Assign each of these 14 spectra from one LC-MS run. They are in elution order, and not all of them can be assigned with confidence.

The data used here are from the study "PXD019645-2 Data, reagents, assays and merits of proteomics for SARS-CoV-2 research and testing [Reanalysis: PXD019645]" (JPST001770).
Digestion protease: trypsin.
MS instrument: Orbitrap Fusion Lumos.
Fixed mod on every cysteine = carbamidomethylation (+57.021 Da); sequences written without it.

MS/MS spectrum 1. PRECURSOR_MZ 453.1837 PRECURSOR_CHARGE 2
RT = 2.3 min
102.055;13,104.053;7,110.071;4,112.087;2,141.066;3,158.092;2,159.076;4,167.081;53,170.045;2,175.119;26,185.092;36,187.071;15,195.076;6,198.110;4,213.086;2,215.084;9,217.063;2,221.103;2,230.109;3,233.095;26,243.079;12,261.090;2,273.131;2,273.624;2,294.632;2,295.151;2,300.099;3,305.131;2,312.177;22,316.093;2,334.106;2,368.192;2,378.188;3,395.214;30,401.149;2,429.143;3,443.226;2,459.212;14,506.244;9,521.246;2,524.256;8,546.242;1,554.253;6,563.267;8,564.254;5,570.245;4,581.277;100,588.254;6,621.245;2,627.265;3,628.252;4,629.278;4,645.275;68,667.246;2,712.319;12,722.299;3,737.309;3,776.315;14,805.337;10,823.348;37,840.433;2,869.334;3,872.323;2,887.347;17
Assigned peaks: y5-CH4SO (581.277), y5 (645.275), y3-CH4SO (395.214), a2 (233.095), y1 (175.119), y2 (312.177), y3 (459.212), y6 (776.315), a1 (102.055), y6-CH4SO (712.319), b2-H2O (243.079), y4-CH4SO (524.256), immonium M (104.053), y4 (588.254), immonium H (110.071), y4-H2O (570.245), y5-NH3 (628.252), y5-H2O (627.265), b3-H2O (300.099), b4-H2O (429.143), y2-NH3 (295.151), immonium R-NH3 (112.087), int. GEM[Oxidation] (334.106), int. GEM[Oxidation]-H2O (316.093), b2 (261.090), b6-CH4SO (667.246), y4++ (294.632), y1-NH3 (158.092)
Assignment: EMGEM[Oxidation]HR
Confidence in the match: secure
Next best: n/a
Formula: C34H56N12O13S2
Error: -0.3 ppm
Share of listed intensity explained: 60%
Order not shown by the fragments: none

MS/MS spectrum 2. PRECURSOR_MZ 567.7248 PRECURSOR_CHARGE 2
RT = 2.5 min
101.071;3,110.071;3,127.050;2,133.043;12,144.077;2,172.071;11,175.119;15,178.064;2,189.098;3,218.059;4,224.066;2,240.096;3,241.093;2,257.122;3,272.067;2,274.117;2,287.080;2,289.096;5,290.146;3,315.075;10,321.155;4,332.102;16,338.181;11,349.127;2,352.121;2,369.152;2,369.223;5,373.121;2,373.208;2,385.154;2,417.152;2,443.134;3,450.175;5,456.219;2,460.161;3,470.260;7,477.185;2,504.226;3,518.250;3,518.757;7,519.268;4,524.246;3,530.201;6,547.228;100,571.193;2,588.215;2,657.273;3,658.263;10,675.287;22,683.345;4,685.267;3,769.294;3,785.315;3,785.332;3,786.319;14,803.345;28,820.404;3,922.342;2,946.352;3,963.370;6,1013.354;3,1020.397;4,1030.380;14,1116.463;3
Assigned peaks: y4 (547.228), y6 (803.345), y5 (675.287), b3 (332.102), y1 (175.119), y6-NH3 (786.319), immonium C(cam) (133.043), b2 (172.071), y5-NH3 (658.263), b3-NH3 (315.075), y4-NH3 (530.201), y7 (963.370), int. CQ (289.096), y3 (450.175), y8 (1020.397), int. GC (218.059), int. QQ (257.122), y2 (290.146), b4 (460.161), b6 (685.267), y7-NH3 (946.352), y6-H2O (785.332), y5-H2O (657.273), immonium Q (101.071), b4-NH3 (443.134), int. CQQ (417.152), a2 (144.077), y4++ (274.117), b5 (588.215), b5-NH3 (571.193)
Assignment: NGCQQPCDR
Confidence in the match: secure
Next best: n/a
Formula: C41H67N17O17S2
Error: +0.7 ppm
Share of listed intensity explained: 72%
Order not shown by the fragments: none

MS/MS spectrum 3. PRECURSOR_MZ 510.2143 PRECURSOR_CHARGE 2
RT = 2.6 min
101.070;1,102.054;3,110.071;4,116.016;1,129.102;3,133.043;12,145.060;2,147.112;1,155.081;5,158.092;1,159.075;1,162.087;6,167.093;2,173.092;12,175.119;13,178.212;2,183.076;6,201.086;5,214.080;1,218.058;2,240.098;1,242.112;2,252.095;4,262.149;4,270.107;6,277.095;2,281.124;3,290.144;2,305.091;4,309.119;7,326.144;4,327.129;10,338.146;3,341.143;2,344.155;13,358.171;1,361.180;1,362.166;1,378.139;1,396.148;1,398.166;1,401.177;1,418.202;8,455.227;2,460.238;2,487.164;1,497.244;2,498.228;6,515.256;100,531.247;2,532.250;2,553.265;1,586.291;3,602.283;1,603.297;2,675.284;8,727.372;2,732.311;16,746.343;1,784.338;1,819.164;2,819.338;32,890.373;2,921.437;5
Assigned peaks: y5 (515.256), y8 (819.338), y7 (732.311), y3-NH3 (344.155), y1 (175.119), a2 (173.092), immonium C(cam) (133.043), b4-H2O (327.129), y4 (418.202), y6 (675.284), b3-H2O (270.107), y5-NH3 (498.228), b2-H2O (183.076), int. PG (155.081), b2 (201.086), int. SGC (305.091), a1 (102.054), y6++ (338.146), int. PGAD (341.143), y9 (890.373), y2 (290.144), int. SG (145.060), y5-H2O (497.244), int. GC (218.058), y4-NH3 (401.177), y1-NH3 (158.092), y3 (361.180), int. AS (159.075), b5-H2O (487.164)
Assignment: EASGCPGADR
Confidence in the match: secure
Next best: n/a
Formula: C38H62N14O17S
Error: +0.2 ppm
Share of listed intensity explained: 77%
Order not shown by the fragments: none

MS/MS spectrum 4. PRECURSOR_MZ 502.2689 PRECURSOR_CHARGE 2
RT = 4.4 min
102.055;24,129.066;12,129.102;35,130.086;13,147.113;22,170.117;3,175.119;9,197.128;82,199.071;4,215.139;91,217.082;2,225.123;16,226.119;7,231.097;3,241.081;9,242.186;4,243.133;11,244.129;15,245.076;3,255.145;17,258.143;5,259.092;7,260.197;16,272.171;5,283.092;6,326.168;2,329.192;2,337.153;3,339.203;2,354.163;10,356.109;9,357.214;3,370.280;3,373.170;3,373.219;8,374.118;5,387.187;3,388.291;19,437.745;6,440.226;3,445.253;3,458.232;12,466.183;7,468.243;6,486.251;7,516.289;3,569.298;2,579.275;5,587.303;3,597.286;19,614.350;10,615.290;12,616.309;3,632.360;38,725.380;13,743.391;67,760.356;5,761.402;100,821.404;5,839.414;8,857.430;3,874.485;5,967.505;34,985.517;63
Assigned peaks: y6 (761.402), a2 (215.139), y6-H2O (743.391), y5 (632.360), y1-H2O (129.102), a1 (102.055), y1 (147.113), y3 (388.291), y2 (260.197), b2-H2O (225.123), int. DK (244.129), y1-NH3 (130.086), b2 (243.133), b3-H2O (354.163), y5-H2O (614.350), int. EED-H2O (356.109), int. EE-H2O (241.081), b7-H2O (839.414), int. EE (259.092), y7++ (437.745), y7 (874.485), int. EED (374.118), y2-H2O (242.186), int. EDK (373.170), int. DKL (357.214), int. ED (245.076), y3-H2O (370.280), int. EE-CO (231.097), b7 (857.430), int. ED-CO (217.082)
Assignment: EIEEDKLK
Confidence in the match: secure
Next best: n/a
Formula: C43H74N10O17
Error: -0.1 ppm
Share of listed intensity explained: 60%
Order not shown by the fragments: E4-D5

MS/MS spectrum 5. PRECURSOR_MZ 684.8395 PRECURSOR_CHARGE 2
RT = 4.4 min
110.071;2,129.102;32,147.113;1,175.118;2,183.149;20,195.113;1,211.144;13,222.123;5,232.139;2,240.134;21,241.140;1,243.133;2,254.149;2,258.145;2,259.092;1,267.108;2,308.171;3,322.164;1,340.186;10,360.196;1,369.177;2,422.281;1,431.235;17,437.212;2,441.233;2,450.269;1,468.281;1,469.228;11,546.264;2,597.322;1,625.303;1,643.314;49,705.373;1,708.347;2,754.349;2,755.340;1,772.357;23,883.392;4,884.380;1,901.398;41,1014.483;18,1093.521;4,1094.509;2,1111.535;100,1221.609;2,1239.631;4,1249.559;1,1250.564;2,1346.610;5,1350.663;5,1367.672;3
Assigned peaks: y10 (1111.535), y6 (643.314), y8 (901.398), y7 (772.357), b2-H2O (240.134), int. PL-CO (183.149), y9 (1014.483), y4 (431.235), int. PL (211.144), int. PLEE (469.228), int. PLE (340.186), y11 (1239.631), y10-H2O (1093.521), y8-H2O (883.392), b2 (258.145), y7-H2O (754.349), y2 (232.139), y10-NH3 (1094.509), y11-H2O (1221.609), y5 (546.264), int. LE (243.133), y1 (175.118), int. EE (259.092), y6++ (322.164), b4-H2O (450.269), y8-NH3 (884.380), b4 (468.281), y3 (360.196), b5 (597.322), y6-H2O (625.303)
Assignment: EKPLEEPDAQGR
Confidence in the match: secure
Next best: n/a
Formula: C57H93N17O22
Error: -2.7 ppm
Share of listed intensity explained: 82%
Order not shown by the fragments: none

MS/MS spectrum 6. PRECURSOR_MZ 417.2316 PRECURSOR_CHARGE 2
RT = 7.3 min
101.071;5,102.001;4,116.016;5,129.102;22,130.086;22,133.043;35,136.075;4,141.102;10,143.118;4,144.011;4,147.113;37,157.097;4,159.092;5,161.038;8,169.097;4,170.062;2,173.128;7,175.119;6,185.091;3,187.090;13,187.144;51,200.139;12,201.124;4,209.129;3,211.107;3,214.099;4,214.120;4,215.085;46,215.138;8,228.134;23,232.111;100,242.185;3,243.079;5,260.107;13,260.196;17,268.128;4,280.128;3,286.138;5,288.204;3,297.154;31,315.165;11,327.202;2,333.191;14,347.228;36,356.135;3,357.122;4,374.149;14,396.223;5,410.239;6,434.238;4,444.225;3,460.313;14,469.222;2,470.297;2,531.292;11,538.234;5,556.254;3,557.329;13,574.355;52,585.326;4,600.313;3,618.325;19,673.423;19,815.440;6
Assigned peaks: a2 (232.111), y5 (574.355), y1 (147.113), y3 (347.228), a1 (133.043), int. NLS-H2O (297.154), int. NL (228.134), y1-H2O (129.102), y1-NH3 (130.086), y6 (673.423), y2 (260.196), y4 (460.313), b3 (374.149), y5-NH3 (557.329), b2 (260.107), int. NL-CO (200.139), int. NLS (315.165), int. LS-CO (173.128), int. VN (214.120), int. LS (201.124), b3-NH3 (357.122), b5-H2O (556.254), y2-H2O (242.185), b3-H2O (356.135), int. VNL (327.202), b4-H2O (469.222)
Assignment: CVNLSIK
Confidence in the match: secure
Next best: n/a
Formula: C35H64N10O11S
Error: +1.2 ppm
Share of listed intensity explained: 63%
Order not shown by the fragments: none

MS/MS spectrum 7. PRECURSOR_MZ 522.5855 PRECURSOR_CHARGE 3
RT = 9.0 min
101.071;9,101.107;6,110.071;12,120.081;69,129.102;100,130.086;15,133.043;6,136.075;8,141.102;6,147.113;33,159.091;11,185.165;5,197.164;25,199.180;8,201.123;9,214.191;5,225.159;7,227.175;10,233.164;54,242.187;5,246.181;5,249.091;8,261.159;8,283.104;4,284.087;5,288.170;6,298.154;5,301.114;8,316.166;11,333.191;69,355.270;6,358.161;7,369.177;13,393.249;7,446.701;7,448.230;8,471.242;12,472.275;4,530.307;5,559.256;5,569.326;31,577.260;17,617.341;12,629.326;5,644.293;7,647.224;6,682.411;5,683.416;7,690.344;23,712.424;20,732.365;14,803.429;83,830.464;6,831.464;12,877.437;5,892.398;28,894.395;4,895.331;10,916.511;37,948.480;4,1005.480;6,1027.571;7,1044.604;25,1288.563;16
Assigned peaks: y1-H2O (129.102), immonium F (120.081), a2 (233.164), y1 (147.113), y7 (892.398), y11-NH3 (1288.563), y1-NH3 (130.086), y6 (732.365), y5 (617.341), immonium H (110.071), immonium Q (101.071), b2 (261.159), int. QGD (301.114), y7++ (446.701), y3 (393.249), y11-H2O++ (644.293), y8 (1005.480), immonium C(cam) (133.043), immonium K (101.107), y4 (530.307), y2 (246.181)
Assignment: FIQGDICDSHFVK
Confidence in the match: secure
Next best: n/a
Formula: C70H104N18O21S
Error: +0.2 ppm
Share of listed intensity explained: 43%
Order not shown by the fragments: F1-I2, Q3-D5
Likely co-fragmented peptide: KILIEDWK [z=2] - b2 (242.187), y2 (333.191), b3 (355.270), y4 (577.260), y5 (690.344), b6 (712.424), y6 (803.429), y7 (916.511)

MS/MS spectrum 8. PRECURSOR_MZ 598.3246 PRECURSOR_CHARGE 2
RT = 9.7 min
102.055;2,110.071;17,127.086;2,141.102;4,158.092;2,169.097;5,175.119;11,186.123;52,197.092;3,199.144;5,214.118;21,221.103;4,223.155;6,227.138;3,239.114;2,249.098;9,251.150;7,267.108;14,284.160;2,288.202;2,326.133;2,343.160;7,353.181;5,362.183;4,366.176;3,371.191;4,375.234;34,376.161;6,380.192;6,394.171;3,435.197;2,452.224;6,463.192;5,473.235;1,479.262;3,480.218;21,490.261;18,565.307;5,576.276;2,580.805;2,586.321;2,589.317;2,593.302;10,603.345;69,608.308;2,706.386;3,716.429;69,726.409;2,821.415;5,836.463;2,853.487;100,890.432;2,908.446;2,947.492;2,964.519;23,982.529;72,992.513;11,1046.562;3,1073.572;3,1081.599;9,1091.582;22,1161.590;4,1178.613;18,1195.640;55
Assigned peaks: y7 (853.487), y8 (982.529), y6 (716.429), y5 (603.345), precursor (1195.640), a2 (186.123), y3 (375.234), y8-H2O (964.519), b4 (480.218), b2 (214.118), y4 (490.261), immonium H (110.071), int. EH (267.108), y1 (175.119), b5 (593.302), y9 (1081.599), int. EH-H2O (249.098), b3 (343.160), int. HI (251.150), a4 (452.224), int. HI-CO (223.155), int. EHI (380.192), b4-NH3 (463.192), a5 (565.307), b7 (821.415), int. EHI-H2O (362.183), b6 (706.386), int. VEH (366.176), int. VEHI (479.262), b2-NH3 (197.092), b3-NH3 (326.133), int. EH-CO (239.114), immonium E (102.055), y1-NH3 (158.092), y5-NH3 (586.321), b5-NH3 (576.276), b8-H2O (890.432), precursor-H2O++ (589.317), y2 (288.202), b8 (908.446), y7-NH3 (836.463), y4-NH3 (473.235)
Assignment: NVEHIIDSLR
Confidence in the match: uncertain
Next best: NVEHILDSLR [uncertain]

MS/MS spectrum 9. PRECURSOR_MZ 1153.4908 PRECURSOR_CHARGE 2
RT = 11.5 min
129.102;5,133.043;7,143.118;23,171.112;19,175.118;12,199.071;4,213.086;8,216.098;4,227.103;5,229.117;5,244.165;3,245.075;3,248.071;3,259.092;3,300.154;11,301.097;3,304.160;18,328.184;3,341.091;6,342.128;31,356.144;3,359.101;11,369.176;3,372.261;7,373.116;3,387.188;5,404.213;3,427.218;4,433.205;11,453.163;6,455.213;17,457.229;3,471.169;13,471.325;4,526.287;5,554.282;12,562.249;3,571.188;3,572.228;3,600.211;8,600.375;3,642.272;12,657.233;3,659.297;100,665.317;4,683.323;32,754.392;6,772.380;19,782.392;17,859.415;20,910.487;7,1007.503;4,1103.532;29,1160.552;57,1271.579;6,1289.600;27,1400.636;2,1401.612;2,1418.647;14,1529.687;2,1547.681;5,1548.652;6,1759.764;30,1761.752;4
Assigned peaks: y5 (659.297), y10 (1160.552), int. PDE (342.128), y15 (1759.764), y9 (1103.532), y11 (1289.600), a2 (143.118), y7 (859.415), b2 (171.112), y6 (772.380), y2 (304.160), y12 (1418.647), int. PDEE (471.169), y5-NH3 (642.272), y1 (175.118), y3 (433.205), b3 (300.154), int. PD (213.086), int. PDEEE (600.211), immonium C(cam) (133.043), y11-H2O (1271.579), y13 (1547.681), b4 (387.188), int. VE (229.117), int. PE (227.103), int. SLPE (427.218), b4-H2O (369.176), int. CPD (373.116), y4 (562.249), int. PDEEEG (657.233), int. SC (248.071), int. EE (259.092), int. PEE (356.144), int. DE (245.075), y12-NH3 (1401.612), y12-H2O (1400.636), y13-H2O (1529.687)
Assignment: AVESCPDEEEGPFSLPEEER
Confidence in the match: secure
Next best: n/a
Formula: C96H144N24O40S
Error: -0.9 ppm
Share of listed intensity explained: 74%
Order not shown by the fragments: A1-V2, P6-D7, P12-F13

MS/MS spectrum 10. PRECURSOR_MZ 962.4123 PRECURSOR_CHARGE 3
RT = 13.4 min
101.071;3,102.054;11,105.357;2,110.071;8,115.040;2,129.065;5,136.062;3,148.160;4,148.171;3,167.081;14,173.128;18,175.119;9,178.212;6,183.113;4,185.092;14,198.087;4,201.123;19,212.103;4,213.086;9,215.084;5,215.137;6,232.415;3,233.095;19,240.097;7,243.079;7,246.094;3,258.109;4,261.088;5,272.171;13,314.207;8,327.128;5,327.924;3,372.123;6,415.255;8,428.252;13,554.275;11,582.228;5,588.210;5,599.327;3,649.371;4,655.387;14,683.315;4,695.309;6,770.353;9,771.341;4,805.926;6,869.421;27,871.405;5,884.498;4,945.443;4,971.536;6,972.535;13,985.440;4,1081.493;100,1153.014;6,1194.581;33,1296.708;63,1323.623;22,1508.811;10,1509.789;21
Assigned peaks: y9 (1081.493), y10 (1194.581), y7 (869.421), y11 (1323.623), a2 (233.095), int. PD-CO (185.092), a1 (102.054), y4 (554.275), y1 (175.119), int. PD (213.086), y6 (770.353), immonium H (110.071), int. EQ-H2O (240.097), b2-H2O (243.079), b3-H2O (372.123), b2 (261.088), int. EQ (258.109), y5 (683.315), immonium Q (101.071)
Assignment: EMEQSM[Oxidation]NMLNSNHELPDVSEFMTR
Confidence in the match: uncertain
Next best: EMEQSMNM[Oxidation]LNSNHELPDVSEFMTR [uncertain]

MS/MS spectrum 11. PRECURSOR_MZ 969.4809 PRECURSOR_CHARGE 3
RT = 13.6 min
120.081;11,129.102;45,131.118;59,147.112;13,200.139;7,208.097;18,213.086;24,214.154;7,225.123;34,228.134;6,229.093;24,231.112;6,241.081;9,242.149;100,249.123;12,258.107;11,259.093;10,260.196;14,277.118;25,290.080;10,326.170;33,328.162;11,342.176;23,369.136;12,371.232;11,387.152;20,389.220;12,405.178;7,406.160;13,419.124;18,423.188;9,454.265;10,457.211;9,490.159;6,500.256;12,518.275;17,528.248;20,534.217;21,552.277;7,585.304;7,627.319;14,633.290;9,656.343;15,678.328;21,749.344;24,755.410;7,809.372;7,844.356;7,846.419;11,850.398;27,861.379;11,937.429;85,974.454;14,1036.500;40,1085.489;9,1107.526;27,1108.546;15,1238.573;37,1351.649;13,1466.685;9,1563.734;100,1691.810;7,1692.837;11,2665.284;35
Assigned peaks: y14 (1563.734), b2 (242.149), y8 (937.429), y1-H2O (129.102), y9 (1036.500), y11 (1238.573), y23 (2665.284), b2-NH3 (225.123), int. PDI (326.170), y7 (850.398), y10 (1107.526), int. FE (277.118), int. PD (213.086), int. NN (229.093), y6 (749.344), int. QVN (342.176), int. QFEE (534.217), int. PDIMA (528.248), int. EEQ (387.152), int. CEE (419.124), y4 (518.275), int. PDIMAV (627.319), y2 (260.196), int. FEE (406.160), y12 (1351.649), y1 (147.112), b4-H2O (500.256), b3 (389.220), int. FE-CO (249.123), immonium F (120.081), y3-H2O (371.232), int. EQ (258.107), int. VNN (328.162), y15++ (846.419), int. CE (290.080), int. EE (259.093), int. IKPD (454.265), int. EE-H2O (241.081), y13 (1466.685), int. PDIM (457.211), b9-NH3 (1085.489), y15 (1691.810), a2 (214.154), int. QV-CO (200.139), int. QFE (405.178), int. QV (228.134), int. ACEE (490.159)
Assignment: LQFEEQVNNIKPDIMAVSTACEEIK
Confidence in the match: secure
Next best: n/a
Formula: C125H204N32O43S2
Error: +0.2 ppm
Share of listed intensity explained: 82%
Order not shown by the fragments: L1-Q2, E4-I10, A20-C21

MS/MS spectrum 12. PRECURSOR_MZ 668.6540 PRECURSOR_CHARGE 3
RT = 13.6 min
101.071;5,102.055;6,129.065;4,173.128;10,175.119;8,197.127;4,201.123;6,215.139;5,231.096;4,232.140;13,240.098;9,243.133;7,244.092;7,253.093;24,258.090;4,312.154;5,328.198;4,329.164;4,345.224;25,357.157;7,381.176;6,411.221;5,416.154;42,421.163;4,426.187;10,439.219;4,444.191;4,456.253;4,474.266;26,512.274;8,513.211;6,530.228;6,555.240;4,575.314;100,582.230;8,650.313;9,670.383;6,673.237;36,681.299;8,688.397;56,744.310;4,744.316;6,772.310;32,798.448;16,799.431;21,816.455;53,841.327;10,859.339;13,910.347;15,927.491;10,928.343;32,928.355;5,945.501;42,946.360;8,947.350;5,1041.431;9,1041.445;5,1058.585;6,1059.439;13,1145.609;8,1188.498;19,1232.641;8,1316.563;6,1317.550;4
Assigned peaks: y5 (575.314), y6 (688.397), y7 (816.455), y8 (945.501), b3 (416.154), b5 (673.237), b6 (772.310), y4 (474.266), y3 (345.224), b2 (253.093), y7-NH3 (799.431), b10 (1188.498), y7-H2O (798.448), y2 (232.140), b9 (1059.439), b7 (859.339), b7-H2O (841.327), y8-H2O (927.491), int. SL-CO (173.128), y1 (175.119), y10 (1145.609), b8 (946.360), y11 (1232.641), int. PCV (357.157), int. LE (243.133), b9++ (530.228), b11 (1316.563), y6-H2O (670.383), immonium E (102.055), b4 (513.211), int. SL (201.123), y9 (1058.585), immonium Q (101.071), b8-H2O (928.355), int. LT (215.139), b9-H2O (1041.445), int. PC (258.090), y3-NH3 (328.198), int. LT-H2O (197.127), int. TE (231.096), a6 (744.310), b7-H2O++ (421.163), y4-H2O (456.253), int. PCVS (444.191)
Assignment: DHYPCVSSLEQLTELGR
Confidence in the match: secure
Next best: n/a
Formula: C85H134N24O30S
Error: -0.8 ppm
Share of listed intensity explained: 81%
Order not shown by the fragments: D1-H2

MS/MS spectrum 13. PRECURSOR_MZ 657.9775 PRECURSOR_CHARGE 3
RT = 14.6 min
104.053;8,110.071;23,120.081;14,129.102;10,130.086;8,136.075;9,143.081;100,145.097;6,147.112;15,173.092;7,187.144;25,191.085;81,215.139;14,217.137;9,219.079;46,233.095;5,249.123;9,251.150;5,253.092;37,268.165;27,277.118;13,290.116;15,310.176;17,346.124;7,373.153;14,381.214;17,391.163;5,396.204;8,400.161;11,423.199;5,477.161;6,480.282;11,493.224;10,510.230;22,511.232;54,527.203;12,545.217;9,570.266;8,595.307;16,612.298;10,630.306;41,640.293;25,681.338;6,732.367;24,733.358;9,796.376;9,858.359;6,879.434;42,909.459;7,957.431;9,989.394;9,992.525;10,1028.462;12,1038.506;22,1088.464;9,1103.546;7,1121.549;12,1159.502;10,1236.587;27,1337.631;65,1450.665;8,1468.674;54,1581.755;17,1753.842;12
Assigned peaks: a2 (191.085), y11 (1337.631), y12 (1468.674), b2 (219.079), y7 (879.434), int. HD (253.092), y10 (1236.587), int. TI-CO (187.144), y6 (732.367), immonium H (110.071), y13 (1581.755), y2 (310.176), y3 (381.214), y5 (595.307), b3 (290.116), y1 (147.112), immonium F (120.081), int. TI (215.139), b4-H2O (373.153), y15 (1753.842), y4 (480.282), int. FHD (400.161), y8 (992.525), y1-H2O (129.102), immonium Y (136.075), y1-NH3 (130.086), y12-H2O (1450.665), immonium M (104.053), int. AT (173.092), int. TDE (346.124), y9-H2O (1103.546), int. MTDE (477.161), int. AT-CO (145.097), int. HDVA (423.199), b4 (391.163), int. MT (233.095)
Assignment: SMATIMTDEIFHDVAYK
Confidence in the match: secure
Next best: n/a
Formula: C87H134N20O28S2
Error: -0.6 ppm
Share of listed intensity explained: 59%
Order not shown by the fragments: S1-M2, D8-E9

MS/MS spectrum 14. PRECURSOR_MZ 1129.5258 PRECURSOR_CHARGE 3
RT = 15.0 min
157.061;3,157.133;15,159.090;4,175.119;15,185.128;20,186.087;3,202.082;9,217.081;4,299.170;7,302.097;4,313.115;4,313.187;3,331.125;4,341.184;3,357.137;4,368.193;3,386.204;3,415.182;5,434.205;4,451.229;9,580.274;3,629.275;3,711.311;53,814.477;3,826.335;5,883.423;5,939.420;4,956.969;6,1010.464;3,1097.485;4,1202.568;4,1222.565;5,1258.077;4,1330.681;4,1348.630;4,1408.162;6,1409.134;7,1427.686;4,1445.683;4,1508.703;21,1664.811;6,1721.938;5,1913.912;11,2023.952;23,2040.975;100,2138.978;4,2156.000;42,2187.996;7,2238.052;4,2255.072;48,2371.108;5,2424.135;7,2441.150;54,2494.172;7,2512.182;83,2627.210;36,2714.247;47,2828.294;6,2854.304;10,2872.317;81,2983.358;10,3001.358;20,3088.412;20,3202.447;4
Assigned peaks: y17 (2040.975), y21 (2512.182), y25 (2872.317), y20 (2441.150), y5 (711.311), y19 (2255.072), y23 (2714.247), y18 (2156.000), y22 (2627.210), y17-NH3 (2023.952), y13 (1508.703), y27 (3088.412), y26 (3001.358), b2 (185.128), a2 (157.133), y1 (175.119), y26-H2O (2983.358), y25-H2O (2854.304), y3 (451.229), int. NS (202.082), y21-H2O (2494.172), y20-NH3 (2424.135), b3 (299.170), y14 (1664.811), y24++ (1408.162), y16++ (956.969), y6 (826.335), y15++ (883.423), int. NSE (331.125), y28 (3202.447), y7 (939.420), y18-NH3 (2138.978), int. NSE-H2O (313.115), y23-H2O++ (1348.630), int. SE (217.081), y19-NH3 (2238.052), immonium W (159.090), y3-NH3 (434.205), y9 (1097.485), int. AN (186.087), y4 (580.274), b4-H2O (368.193), b4 (386.204), y8 (1010.464)
Assignment: LANSEGTSDAWVDQFTRPVNTSALDMEFER
Confidence in the match: secure
Next best: n/a
Formula: C145H220N40O52S
Error: +1.0 ppm
Share of listed intensity explained: 90%
Order not shown by the fragments: L1-A2, P18-T21, F28-E29